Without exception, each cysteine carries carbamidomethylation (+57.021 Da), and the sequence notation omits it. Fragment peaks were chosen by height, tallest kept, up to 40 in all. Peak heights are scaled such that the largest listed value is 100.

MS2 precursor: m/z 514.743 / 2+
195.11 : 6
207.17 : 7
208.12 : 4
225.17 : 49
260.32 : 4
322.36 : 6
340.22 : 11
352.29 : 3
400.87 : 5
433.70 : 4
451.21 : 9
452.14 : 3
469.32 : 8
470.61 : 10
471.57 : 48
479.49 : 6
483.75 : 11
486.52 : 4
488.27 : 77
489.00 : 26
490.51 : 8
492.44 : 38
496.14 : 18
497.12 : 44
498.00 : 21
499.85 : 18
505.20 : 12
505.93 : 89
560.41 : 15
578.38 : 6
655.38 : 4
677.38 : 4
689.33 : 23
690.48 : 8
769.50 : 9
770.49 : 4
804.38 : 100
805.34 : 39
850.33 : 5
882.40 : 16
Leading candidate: SHDEWNLK
Chance of being right: 0.99
Modifications: none
Bond coverage: 7 of 7
Neutral mass: 1027.471 Da
Labelled peaks:
b2-H2O: 207.17
b2: 225.17
y2: 260.32
b3-H2O: 322.36
b3: 340.22
b4-H2O: 451.21
b4-H2O+i: 452.14
b4: 469.32
y7^2: 471.57
precursor-H2O^2: 505.93
y4: 560.41
b5: 655.38
y5: 689.33
y5+i: 690.48
b6: 769.50
b6+i: 770.49
y6: 804.38
y6+i: 805.34
b7: 882.40

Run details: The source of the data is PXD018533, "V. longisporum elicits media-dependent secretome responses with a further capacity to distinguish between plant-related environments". Organism: Verticillium longisporum. Recorded for this sample: strain: Vl43; material: culture supernatant (exoproteome); medium: simulated xylem medium; time: 4 days in test medium after 4 days pre-culture. The protein sample was treated with trypsin for digestion. Fragmentation was carried out by CID, with LTQ Orbitrap Velos as the instrument. Fragment m/z values are accurate only to about 0.5.